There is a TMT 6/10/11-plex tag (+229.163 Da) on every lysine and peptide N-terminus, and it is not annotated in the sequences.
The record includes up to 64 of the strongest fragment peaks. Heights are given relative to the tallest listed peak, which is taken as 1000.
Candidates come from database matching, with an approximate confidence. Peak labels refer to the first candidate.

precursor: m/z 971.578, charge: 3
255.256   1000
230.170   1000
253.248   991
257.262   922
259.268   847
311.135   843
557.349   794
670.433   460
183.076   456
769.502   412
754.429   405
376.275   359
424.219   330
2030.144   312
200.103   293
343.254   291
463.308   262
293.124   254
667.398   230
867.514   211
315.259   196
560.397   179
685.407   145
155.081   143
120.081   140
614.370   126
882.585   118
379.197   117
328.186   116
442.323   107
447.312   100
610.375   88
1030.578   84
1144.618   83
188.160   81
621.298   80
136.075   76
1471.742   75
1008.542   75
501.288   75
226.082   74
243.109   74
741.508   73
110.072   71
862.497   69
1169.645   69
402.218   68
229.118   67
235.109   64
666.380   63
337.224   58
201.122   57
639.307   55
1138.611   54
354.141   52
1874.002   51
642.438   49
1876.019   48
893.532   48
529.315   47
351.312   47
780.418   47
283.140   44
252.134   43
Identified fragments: 376.28 (y_1) | 447.31 (y_2) | 560.40 (y_3) | 893.53 (y_6) | 1169.65 (y_8) | 343.25 (b_1) | 442.32 (b_2) | 557.35 (b_3) | 670.43 (b_4) | 769.50 (b_5) | 882.59 (b_6) | 315.26 (a_1) | 642.44 (a_4) | 741.51 (a_5) | 328.19 (int(VDL)) | 120.08 (immonium F) | 230.17 (tag ion)
Likeliest peptide: LVDLVIPVN(-17.03)GPGKFEAFDLAK, favoured
Neutral mass: 2911.712 Da

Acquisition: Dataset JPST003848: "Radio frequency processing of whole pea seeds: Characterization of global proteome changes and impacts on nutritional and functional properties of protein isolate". The sample under study is from Lathyrus oleraceus subsp. oleraceus. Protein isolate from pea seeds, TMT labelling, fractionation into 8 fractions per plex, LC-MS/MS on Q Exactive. The sample: material: seed protein isolate. Digested with trypsin. Source instrument: Q Exactive.